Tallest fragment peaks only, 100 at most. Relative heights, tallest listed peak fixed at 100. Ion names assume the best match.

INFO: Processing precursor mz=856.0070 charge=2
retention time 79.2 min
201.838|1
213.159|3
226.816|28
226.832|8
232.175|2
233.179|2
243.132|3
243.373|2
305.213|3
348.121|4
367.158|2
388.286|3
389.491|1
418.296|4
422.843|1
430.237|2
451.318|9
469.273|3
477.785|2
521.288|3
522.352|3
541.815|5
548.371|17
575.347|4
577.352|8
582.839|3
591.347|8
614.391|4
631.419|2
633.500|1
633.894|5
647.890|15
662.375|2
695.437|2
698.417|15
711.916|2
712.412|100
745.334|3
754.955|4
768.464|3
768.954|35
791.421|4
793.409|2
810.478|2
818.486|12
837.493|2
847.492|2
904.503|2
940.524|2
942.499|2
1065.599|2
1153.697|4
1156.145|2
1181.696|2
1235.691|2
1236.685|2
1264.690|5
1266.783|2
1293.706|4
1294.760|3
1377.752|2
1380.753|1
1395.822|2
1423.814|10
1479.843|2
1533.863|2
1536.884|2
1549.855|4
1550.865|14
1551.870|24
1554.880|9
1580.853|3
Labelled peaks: y11 = 1236.685; y12 +G = 1293.706; b1 +[TMTpro]-I = 418.296; b3 +GR = 631.419; b6 2+ +PPE = 477.785; b7 2+ +Q = 541.815; b8 +V = 1181.696; b8 2+ = 591.347; b9 2+ +L = 647.890; b10 +E = 1423.814; b10 2+ = 712.412; b11 2+ +I = 768.954; b12 2+ +V = 818.486; b3-NH3 = 614.391; b6-NH3 2+ = 469.273; b7-NH3 = 1065.599; b8-NH3 2+ = 582.839; a8 = 1153.697; a10 = 1395.822; p-NH3 2+ = 847.492; internal VL = 213.159; internal LE = 243.132; intact tag = 305.213
Candidate peptides:
1. [TMTpro]-IGRPPEQVLEIVG - 99%
Modified residues: a TMTpro tag on the N-terminus | Elemental formula: C71[13C]7H132N18[15N]2O22 | Monoisotopic mass: 1710.0001 Da | Error: -0.4 ppm | Matched intensity: 50% | Cleavages seen: 10 of 12 | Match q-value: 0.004 | Precursor neutral mass: 1709.999 Da | Residues whose order the peaks leave open: P4-E6

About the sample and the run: enzyme=trypsin. Which instrument? Orbitrap Fusion Lumos.